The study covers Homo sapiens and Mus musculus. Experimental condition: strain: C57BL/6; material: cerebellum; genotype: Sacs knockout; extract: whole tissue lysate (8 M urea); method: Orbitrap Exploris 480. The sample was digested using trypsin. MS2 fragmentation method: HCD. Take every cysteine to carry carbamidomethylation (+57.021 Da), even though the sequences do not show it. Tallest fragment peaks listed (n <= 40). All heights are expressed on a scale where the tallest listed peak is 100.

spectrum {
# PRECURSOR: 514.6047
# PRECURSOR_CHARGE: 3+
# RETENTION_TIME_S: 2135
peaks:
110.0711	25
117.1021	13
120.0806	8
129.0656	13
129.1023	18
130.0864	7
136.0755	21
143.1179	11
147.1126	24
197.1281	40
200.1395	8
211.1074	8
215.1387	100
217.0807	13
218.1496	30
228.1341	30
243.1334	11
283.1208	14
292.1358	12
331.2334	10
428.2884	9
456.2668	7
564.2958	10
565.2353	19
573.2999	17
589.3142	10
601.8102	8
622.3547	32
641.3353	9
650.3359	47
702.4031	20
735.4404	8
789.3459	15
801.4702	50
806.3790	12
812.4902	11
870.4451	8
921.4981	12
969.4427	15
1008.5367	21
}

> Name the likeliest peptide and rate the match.
EIPGHSGEIGAYIAK
Reliability: very strong, 99%
Other candidates: nothing close

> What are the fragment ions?
m/z 110.07: imm. H
m/z 129.07: GA internal
m/z 129.10: y1-H2O
m/z 130.09: y1-NH3
m/z 136.08: imm. Y
m/z 147.11: y1
m/z 200.14: y2-H2O
m/z 215.14: a2
m/z 218.15: y2
m/z 243.13: b2
m/z 331.23: y3
m/z 564.30: y11-H2O^2
m/z 565.24: PGHSGE internal
m/z 573.30: y11^2
m/z 601.81: y12^2
m/z 622.35: y6
m/z 641.34: y13-H2O^2
m/z 650.34: y13^2
m/z 735.44: y7
m/z 789.35: b8-H2O
m/z 921.50: y9
m/z 1008.54: y10